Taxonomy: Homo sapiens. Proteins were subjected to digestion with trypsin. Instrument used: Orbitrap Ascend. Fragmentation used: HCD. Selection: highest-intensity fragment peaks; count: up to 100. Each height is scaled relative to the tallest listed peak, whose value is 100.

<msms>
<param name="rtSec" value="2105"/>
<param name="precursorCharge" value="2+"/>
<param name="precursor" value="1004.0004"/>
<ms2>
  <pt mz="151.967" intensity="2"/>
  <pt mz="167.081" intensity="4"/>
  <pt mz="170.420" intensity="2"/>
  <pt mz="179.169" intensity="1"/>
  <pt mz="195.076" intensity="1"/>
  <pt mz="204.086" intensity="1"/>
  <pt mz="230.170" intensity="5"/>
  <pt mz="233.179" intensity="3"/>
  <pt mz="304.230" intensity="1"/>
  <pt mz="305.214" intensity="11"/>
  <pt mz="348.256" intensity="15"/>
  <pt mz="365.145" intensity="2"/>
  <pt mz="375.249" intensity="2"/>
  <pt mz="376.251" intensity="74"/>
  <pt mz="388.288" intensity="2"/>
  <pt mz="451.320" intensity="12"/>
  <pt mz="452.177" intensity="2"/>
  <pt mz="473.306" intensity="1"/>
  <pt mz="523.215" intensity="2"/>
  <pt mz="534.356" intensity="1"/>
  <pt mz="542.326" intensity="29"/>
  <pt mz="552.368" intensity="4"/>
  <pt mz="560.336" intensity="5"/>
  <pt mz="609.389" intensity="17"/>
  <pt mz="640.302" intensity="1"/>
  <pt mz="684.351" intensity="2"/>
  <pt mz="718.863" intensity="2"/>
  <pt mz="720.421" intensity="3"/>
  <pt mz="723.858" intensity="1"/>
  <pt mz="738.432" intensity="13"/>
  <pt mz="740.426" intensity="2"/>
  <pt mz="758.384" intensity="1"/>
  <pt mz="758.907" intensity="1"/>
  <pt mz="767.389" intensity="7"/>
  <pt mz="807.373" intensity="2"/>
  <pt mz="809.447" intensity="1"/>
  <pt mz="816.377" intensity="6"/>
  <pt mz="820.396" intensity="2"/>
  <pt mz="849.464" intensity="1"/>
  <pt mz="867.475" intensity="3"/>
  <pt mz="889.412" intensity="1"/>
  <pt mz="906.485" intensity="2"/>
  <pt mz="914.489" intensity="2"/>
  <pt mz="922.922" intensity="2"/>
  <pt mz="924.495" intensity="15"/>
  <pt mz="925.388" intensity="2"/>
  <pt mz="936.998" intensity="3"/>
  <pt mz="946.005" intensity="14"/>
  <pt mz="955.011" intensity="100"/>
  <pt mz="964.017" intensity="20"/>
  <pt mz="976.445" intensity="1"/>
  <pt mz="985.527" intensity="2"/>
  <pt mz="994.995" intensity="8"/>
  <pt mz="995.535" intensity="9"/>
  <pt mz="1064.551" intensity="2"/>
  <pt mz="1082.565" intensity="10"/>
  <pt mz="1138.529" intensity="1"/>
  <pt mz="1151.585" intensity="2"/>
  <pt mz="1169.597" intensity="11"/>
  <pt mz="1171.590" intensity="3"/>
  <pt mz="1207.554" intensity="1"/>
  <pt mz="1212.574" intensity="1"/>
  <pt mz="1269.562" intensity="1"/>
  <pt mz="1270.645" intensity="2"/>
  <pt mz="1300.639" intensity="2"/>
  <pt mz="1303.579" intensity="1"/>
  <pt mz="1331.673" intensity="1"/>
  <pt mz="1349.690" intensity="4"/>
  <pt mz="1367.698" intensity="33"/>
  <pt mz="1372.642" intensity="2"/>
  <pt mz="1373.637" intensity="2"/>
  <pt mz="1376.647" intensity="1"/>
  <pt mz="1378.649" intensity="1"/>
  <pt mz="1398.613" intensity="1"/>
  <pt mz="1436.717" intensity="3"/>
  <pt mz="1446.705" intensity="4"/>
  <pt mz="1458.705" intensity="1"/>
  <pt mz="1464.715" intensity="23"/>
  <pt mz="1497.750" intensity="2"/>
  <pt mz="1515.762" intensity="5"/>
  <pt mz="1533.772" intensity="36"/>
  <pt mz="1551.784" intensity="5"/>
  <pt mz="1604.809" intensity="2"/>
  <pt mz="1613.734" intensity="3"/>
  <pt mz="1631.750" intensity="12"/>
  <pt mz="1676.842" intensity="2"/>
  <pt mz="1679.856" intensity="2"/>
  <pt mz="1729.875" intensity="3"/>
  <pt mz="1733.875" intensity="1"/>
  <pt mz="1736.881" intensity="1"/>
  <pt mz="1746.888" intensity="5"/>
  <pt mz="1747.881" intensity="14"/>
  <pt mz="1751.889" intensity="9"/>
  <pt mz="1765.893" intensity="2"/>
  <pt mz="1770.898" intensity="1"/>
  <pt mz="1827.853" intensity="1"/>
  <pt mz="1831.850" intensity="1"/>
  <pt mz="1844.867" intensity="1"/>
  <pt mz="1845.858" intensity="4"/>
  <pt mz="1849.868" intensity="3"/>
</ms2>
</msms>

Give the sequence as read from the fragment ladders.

From precursor m/z 1004.0004 and charge 2+, the neutral mass comes to 2005.986 Da.

y series (read from the C-terminus; start 19.018, water plus a proton):
y1 451.320: +432.302 = K(+304.21)
y2 552.368: +101.048 = T
y3 609.389: +57.021 = G
y4 738.432: +129.043 = E
y5 867.475: +129.043 = E
y6 924.495: +57.020 = G
y7 995.535: +71.040 = A
y8 1082.565: +87.030 = S
y9 1169.597: +87.032 = S
y10 1270.645: +101.048 = T
y11 1367.698: +97.053 = P
y 1631.750: +264.052 = a gap, left open
From the last y ion to the whole peptide (MH+): 375.24 = A with the terminal +304.21

Start at 1.007 (a proton) and follow the b series from the N-terminus:
b1 376.251: +375.244 = A with the terminal +304.21
b2 473.306: +97.055 = P
b3 640.302: +166.996 = S(+79.97)
b 1269.562: +629.260 = a gap, left open
b 1398.613: +129.051 = E
(MH+ - H2O) less the final b ion: 590.37 = a gap, left open

The matched peptide reads (+304.21)-APS(+79.97)PTSSAGEEGTK(+304.21) and has a calculated mass of 2005.985 Da.

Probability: 0.99
Peak assignments:
305.214  cleaved tag
348.256  a1
376.251  b1
451.320  y1
473.306  b2
534.356  y2-H2O
542.326  b3-H3PO4
552.368  y2
609.389  y3
640.302  b3
684.351  y11^2
718.863  y12-H3PO4^2
720.421  y4-H2O
738.432  y4
740.426  b5-H3PO4
767.389  y13-H3PO4^2
807.373  y13-H2O^2
816.377  y13^2
820.396  b5-H2O
849.464  y5-H2O
867.475  y5
906.485  y6-H2O
914.489  b7-H3PO4
924.495  y6
955.011  prec-H3PO4^2
985.527  b8-H3PO4
994.995  prec-H2O^2
995.535  y7
1064.551  y8-H2O
1082.565  y8
1151.585  y9-H2O
1169.597  y9
1171.590  b10-H3PO4
1269.562  b10
1270.645  y10
1300.639  b11-H3PO4
1349.690  y11-H2O
1367.698  y11
1398.613  b11
1436.717  y12-H3PO4
1458.705  b13-H3PO4
1533.772  y13-H3PO4
1613.734  y13-H2O
1631.750  y13